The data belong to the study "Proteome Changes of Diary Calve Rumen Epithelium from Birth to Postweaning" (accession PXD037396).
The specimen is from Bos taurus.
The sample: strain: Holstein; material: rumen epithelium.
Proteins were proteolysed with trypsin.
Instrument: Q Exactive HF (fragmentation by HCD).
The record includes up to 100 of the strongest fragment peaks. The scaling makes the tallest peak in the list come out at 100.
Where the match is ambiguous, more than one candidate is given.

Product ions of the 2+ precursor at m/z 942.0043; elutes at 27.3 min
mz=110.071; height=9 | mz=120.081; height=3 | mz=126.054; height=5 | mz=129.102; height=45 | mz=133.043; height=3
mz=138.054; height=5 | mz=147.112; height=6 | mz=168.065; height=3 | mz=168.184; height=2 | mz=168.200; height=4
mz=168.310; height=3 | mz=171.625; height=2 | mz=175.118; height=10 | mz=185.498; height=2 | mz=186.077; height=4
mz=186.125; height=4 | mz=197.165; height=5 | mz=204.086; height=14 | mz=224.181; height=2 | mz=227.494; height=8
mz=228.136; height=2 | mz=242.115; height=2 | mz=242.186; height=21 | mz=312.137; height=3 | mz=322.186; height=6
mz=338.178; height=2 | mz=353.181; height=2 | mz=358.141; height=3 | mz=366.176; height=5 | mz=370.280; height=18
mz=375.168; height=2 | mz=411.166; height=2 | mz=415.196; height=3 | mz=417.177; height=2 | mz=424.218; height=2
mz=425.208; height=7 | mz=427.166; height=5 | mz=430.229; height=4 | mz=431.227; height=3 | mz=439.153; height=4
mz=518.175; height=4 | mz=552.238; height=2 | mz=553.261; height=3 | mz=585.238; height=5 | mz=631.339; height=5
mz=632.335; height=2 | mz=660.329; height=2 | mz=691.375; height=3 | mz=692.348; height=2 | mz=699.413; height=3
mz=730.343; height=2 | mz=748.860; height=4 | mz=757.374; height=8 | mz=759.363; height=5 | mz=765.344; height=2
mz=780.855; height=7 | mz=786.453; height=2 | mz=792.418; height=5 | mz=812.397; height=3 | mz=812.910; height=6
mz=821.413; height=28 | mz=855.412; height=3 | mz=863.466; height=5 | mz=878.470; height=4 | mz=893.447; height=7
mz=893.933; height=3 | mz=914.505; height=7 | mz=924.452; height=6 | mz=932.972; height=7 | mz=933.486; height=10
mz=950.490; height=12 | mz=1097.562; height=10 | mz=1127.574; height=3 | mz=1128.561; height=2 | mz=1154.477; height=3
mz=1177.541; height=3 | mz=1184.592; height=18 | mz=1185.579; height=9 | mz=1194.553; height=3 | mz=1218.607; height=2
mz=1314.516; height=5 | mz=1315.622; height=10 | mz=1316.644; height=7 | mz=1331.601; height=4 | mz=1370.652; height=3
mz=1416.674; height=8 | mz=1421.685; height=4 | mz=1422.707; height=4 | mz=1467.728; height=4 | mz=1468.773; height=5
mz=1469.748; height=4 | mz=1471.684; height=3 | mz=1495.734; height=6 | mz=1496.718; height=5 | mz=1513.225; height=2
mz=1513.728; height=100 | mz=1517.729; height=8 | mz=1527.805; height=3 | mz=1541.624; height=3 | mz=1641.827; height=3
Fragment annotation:
- y1 +R, 175.118
- y7, 691.375
- y8 +T, 792.418
- y9 +A, 863.466
- y10 +S, 950.490
- y11 +F, 1097.562
- y12 +S, 1184.592
- y13 +M, 1315.622
- y14 +T, 1416.674
- y15 +P, 1513.728
- y15^2, 757.374
- y16 +K, 1641.827
- y16^2, 821.413
- b2 +KL, 242.186
- b3 +K, 370.280
- b6 +PTM, 699.413
- b7 +S, 786.453
- y15-H2O, 1495.734
- y15-NH3, 1496.718
- y15-NH3^2, 748.860
- y16-H2O^2, 812.397
- y16-NH3^2, 812.910
- b12-H2O^2, 631.339
- precursor-NH3^2, 933.486
- internal-PTMS, 417.177
- immonium F, 120.081
Proposed sequence: KLKPTMSFSATSASSLAR
Probability: 99%
Modifications: none
Precursor error: -2.2 ppm
Bond coverage: 11 of 17
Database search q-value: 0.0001
Protein: Protein-glutamine gamma-glutamyltransferase E (TGM3, A6QP57)
Location: 457-474
Species: Bos taurus
Observed mass: 1881.994 Da
Order not shown by the fragments: K1-L2, S12-A17